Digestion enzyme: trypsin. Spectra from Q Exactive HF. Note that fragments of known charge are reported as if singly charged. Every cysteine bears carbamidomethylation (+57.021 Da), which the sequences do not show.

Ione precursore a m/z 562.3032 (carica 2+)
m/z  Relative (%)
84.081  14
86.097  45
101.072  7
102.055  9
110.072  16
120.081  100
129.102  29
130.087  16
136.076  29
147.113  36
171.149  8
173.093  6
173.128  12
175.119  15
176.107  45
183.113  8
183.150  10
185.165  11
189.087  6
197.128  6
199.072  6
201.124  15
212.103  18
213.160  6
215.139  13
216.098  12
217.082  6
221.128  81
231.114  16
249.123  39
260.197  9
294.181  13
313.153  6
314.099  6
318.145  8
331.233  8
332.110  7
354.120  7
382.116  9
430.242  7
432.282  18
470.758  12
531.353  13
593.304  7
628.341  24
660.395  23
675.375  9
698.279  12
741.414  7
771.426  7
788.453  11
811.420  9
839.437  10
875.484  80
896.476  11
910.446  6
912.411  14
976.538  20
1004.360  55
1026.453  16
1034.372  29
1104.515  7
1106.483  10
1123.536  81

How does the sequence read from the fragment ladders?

The precursor, m/z 562.3032 with charge state 2+, has neutral mass 1122.592 Da.

y series, reading in from the C-terminus, initial value water plus a proton (19.018):
y1 147.113: +128.095 = K
y2 260.197: +113.084 = L/I
y3 331.233: +71.036 = A
y4 432.282: +101.049 = T
y5 531.353: +99.071 = V
y6 660.395: +129.042 = E
y7 788.453: +128.058 = Q
y8 875.484: +87.031 = S
y9 976.538: +101.054 = T
From the last y ion to the intact peptide (MH+): 147.06 = F

Peptide match FTSQEVTALK; calc. mass 1122.592 Da. Caveat: nothing in these steps tells L from I.

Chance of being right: 99%
Annotation:
mz,ion
84.08,imm K-NH3
86.10,imm L/I
101.07,imm Q
102.06,imm E
120.08,imm F
129.10,y1-H2O
130.09,y1-NH3
147.11,y1
173.09,int TA
173.13,int VT-CO
183.11,int VT-H2O
189.09,int TS
201.12,int VT
216.10,int SQ
221.13,a2
231.11,b2-H2O
249.12,b2
260.20,y2
318.15,b3-H2O
331.23,y3
432.28,y4
531.35,y5
660.40,y6
771.43,y7-NH3
788.45,y7
875.48,y8
976.54,y9